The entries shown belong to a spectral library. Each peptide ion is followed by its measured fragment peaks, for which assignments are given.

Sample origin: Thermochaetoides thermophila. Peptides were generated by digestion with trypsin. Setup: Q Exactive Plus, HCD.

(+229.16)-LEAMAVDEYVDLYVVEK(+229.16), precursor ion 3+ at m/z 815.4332
102.054;6 (imm. E)
110.071;4
120.080;19
136.075;68 (imm. Y)
143.117;32
159.091;11
173.461;10
173.470;40
175.118;5
215.102;11 (VD internal)
229.117;5 (DL internal)
230.170;30 (cleaved tag)
235.144;8 (YV-28 internal)
245.076;23 (DE internal)
248.180;15
256.201;44
263.138;8 (YV internal)
284.196;18
286.138;4 (AVD internal)
329.147;9
341.217;61
344.144;5 (VDE internal)
373.207;7
376.274;57 (y1)
378.165;18 (YVD internal)
392.180;4 (EYV internal)
408.139;6 (DEY internal)
422.742;14
460.291;8
472.294;5 (b2)
473.327;9
480.255;7
487.306;7 (y2-18)
488.285;14
489.357;5
490.318;5
505.317;66 (y2)
543.332;6 (b3)
544.777;14
603.381;4
604.385;88 (y3)
626.308;8
674.374;24 (b4)
676.346;4
685.442;6 (y4-18)
703.453;70 (y4)
745.410;57 (b5)
750.439;7
793.420;4
802.444;4
844.478;65 (b6)
866.517;49 (y5)
902.994;8
949.507;4
959.504;39 (b7)
979.598;6 (y6)
1060.552;7 (a8)
1088.547;100 (b8)
1094.628;19 (y7)
1193.689;5 (y8)
1223.622;4 (a9)
1233.610;4 (b9-18)
1251.608;19 (b9)
1465.704;17 (b11)
ID confidence: highly likely, 90%

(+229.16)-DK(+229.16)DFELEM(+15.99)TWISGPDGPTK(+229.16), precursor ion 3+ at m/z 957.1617
106.334;7
110.071;6
159.091;16 (imm. W)
173.461;14
173.471;34
175.118;8
230.170;37 (cleaved tag)
248.180;16
288.133;5 (TW internal)
345.196;7 (b1)
376.274;22 (y1)
409.243;15 (b3^2+)
413.235;6 (y6-18^2+)
422.242;7 (y6^2+)
450.753;8 (y7^2+)
547.301;14 (b5^2+)
574.375;26 (y3)
603.840;12 (b6^2+)
631.396;97 (y4)
654.365;7
668.362;39 (b7^2+)
709.879;23
710.051;7
724.380;5
738.401;5
741.880;28 (b8^2+)
746.422;15 (y5)
746.910;6
751.400;19
760.405;22
770.390;9
778.407;8
778.909;10
783.398;36 (b9-18^2+)
792.403;53 (b9^2+)
817.482;12 (b3)
822.442;10
839.451;16
843.476;36 (y6)
853.443;8
862.441;6
862.943;7
871.445;31
876.443;9 (b10-18^2+)
885.441;15 (b10^2+)
900.497;41 (y7)
909.985;8
927.986;6
930.498;5
934.999;5
941.985;10 (b11^2+)
947.995;10
969.515;9 (y8-18)
986.003;6
987.528;100 (y8)
1093.594;11 (b5)
1100.611;30 (y9)
1206.667;7 (b6)
1286.685;6 (y10)
1335.717;19 (b7)
1357.682;5
1757.902;6
1758.890;8 (y14-18)
1931.862;7
ID confidence: almost certain, 99%

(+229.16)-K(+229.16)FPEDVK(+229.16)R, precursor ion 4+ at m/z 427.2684
110.071;27
112.087;6 (imm. R-17)
120.081;23 (imm. F)
136.075;7
158.092;7 (y1-17)
173.471;6
175.119;46 (y1)
230.170;57 (cleaved tag)
248.180;23
280.219;10
294.217;13 (b1^2+)
316.226;100 (y3^2+)
353.555;10
353.754;15
356.883;6
362.215;8
365.238;5
367.751;25 (b2^2+)
373.739;20 (y4^2+)
375.730;6
376.275;27
377.240;6
386.259;9
402.556;11
411.249;10
417.256;9
419.763;15
423.752;7
430.300;5
433.296;34
457.333;7
466.801;9
475.292;9
480.799;17 (b4^2+)
486.787;14 (y6^2+)
488.286;21
492.969;7
493.304;8
496.800;12
500.280;10
501.987;12
502.321;20
508.258;6
510.983;7
511.319;24 (b7^3+)
511.980;11
515.348;12 (y2-17)
516.647;29
516.981;78
526.646;10
527.316;7
537.812;11
538.312;99 (b5^2+)
542.818;6
560.320;8 (y7^2+)
563.337;8
580.366;26
687.394;6
687.906;6
695.408;7
696.407;22
698.417;14
918.493;15
972.566;6 (y6)
ID confidence: almost certain, 98%

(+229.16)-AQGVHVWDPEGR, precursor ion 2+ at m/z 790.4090
110.071;1 (imm. H)
124.731;2
136.075;2
173.463;2
173.472;2
175.118;5 (y1)
227.102;2 (PE internal)
230.170;11 (cleaved tag)
232.140;16 (y2)
248.180;5
273.212;3 (a1)
301.206;6 (b1)
361.709;3
376.275;3
398.202;3
411.242;2 (b6^2+)
429.265;5 (b2)
440.223;3 (y4-18)
441.207;6 (y4-17)
447.311;6
458.234;100 (y4)
486.286;6 (b3)
535.265;3
538.241;2 (HVWD internal)
546.380;2
557.359;7 (a4)
561.797;4 (b8^2+)
573.260;2 (y5)
585.355;15 (b4)
624.332;2
647.427;4
672.387;2
694.417;3 (a5)
718.465;5
721.410;2
722.413;20 (b5)
759.340;4 (y6)
781.406;3 (p-18^2+)
781.900;4 (p-17^2+)
793.486;2 (a6)
821.482;13 (b6)
835.450;5
858.407;4 (y7)
934.518;6
968.469;2
995.466;8 (y8)
1000.544;1
1001.161;2
1007.560;6 (b7)
1062.575;3
1104.576;1 (b8-18)
1105.566;2 (b8-17)
1121.580;2
1122.586;58 (b8)
1151.555;4 (y10)
1279.616;3 (y11)
1348.686;2 (b10)
1350.650;3
1408.678;1
1421.686;1
1422.694;4
1423.695;4
1424.701;6
1425.697;12
ID confidence: almost certain, 99%

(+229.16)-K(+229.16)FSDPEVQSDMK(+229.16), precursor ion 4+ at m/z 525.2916
110.071;1
171.076;1
173.470;2
203.066;2 (SD internal)
216.098;1 (QS internal)
219.079;1
227.102;2 (PE internal)
228.134;2 (VQ internal)
230.170;5 (cleaved tag)
248.181;2
314.098;1
375.274;1
376.275;25 (y1)
410.215;4 (y5-18^2+)
411.268;2 (b3^2+)
432.789;1
468.280;6
468.781;65 (b4^2+)
473.318;2
495.313;2
506.312;1
507.316;25 (y2)
509.315;1
516.809;1
517.307;11 (b5^2+)
567.328;2
567.831;22
581.327;9
581.828;100 (b6^2+)
604.333;1 (y3-18)
608.360;1
617.366;6
622.343;14 (y3)
630.863;2
631.363;24 (b7^2+)
639.876;2
681.393;1
691.365;2 (y4-18)
695.393;4 (b8^2+)
708.369;1
709.375;33 (y4)
779.425;2
787.911;2 (b10-17^2+)
796.422;4 (b10^2+)
802.397;3
819.425;3 (y5-18)
820.408;8 (y5-17)
837.433;5 (y5)
936.556;5 (b4)
1005.521;2
1162.648;2 (b6)
ID confidence: almost certain, 99%

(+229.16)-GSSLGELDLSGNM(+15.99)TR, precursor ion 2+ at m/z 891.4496
173.465;2
175.119;3 (y1)
230.170;6 (cleaved tag)
248.180;2
259.139;2 (y2-17)
276.166;1 (y2)
284.135;2
287.191;2 (b1)
301.243;2
329.238;2
346.228;1 (a2)
374.222;2 (b2)
433.261;1 (a3)
461.255;3 (b3)
546.343;2 (a4)
574.339;3 (b4)
631.361;2 (b5)
730.383;9 (y7-64)
732.406;1 (a6)
760.403;5 (b6)
794.382;3 (y7)
823.929;5
837.438;1
838.438;2
850.443;5
859.448;100 (p-64^2+)
869.999;2
873.488;2 (b7)
882.439;2 (p-18^2+)
883.930;3
958.497;2 (y9-64)
988.513;13 (b8)
1101.600;3 (b9)
1144.558;3 (y11-64)
1188.635;2 (b10)
1208.560;1 (y11)
1257.641;1 (y12-64)
1331.698;2 (a12)
1344.668;1 (y13-64)
1359.689;1 (b12)
1410.752;1
1488.733;1
1560.760;3
1562.771;3
1563.773;4
ID confidence: almost certain, 99%